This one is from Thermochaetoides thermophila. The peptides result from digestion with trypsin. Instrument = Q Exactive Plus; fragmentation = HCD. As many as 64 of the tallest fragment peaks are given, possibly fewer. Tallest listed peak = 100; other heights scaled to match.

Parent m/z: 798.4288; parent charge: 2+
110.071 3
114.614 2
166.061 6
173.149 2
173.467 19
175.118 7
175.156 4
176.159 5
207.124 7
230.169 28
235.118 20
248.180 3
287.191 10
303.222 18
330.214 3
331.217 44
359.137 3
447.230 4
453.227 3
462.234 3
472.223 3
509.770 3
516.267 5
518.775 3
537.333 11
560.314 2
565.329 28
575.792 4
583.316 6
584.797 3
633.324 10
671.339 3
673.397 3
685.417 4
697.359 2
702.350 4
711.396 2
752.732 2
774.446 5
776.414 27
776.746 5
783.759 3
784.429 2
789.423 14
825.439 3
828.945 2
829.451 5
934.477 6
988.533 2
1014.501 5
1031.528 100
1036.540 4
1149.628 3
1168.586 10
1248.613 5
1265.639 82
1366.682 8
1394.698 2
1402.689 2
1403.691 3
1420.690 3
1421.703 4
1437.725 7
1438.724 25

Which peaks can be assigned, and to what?
  175.118 y1 +R
  447.230 y4 +GQS
  560.314 y5 +I
  673.397 y6 +I
  774.446 y7 +T
  934.477 y8 +C(+57.02)
  1031.528 y9 +P
  516.267 y9(2+)
  1168.586 y10 +H
  584.797 y10(2+)
  1265.639 y11 +P
  633.324 y11(2+)
  331.217 b1 +(+229.16)-T
  565.329 b3 +PH
  462.234 b6(2+) +PC(+57.02)T
  1036.540 b7 +I
  518.775 b7(2+)
  1149.628 b8 +I
  1014.501 y9-17
  575.792 y10-18(2+)
  1248.613 y11-17
  453.227 b6-18(2+)
  509.770 b7-18(2+)
  303.222 a1
  537.333 a3
  789.423 precursor-18(2+)
  207.124 internal PH-28
  235.118 internal PH
  359.137 internal PC(+57.02)T
  472.223 internal PC(+57.02)TI
  110.071 imm H
  230.169 tag ion

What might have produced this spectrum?
(+229.16)-TPHPC(+57.02)TIIGQSR
Estimated probability: 0.99
Alternatives: nothing close

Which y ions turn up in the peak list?
y1, y4, y5, y6, y7, y8, y9, y10 and y11.

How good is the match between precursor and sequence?
That is an error of -1.4 ppm, since the calculated m/z is 798.4299.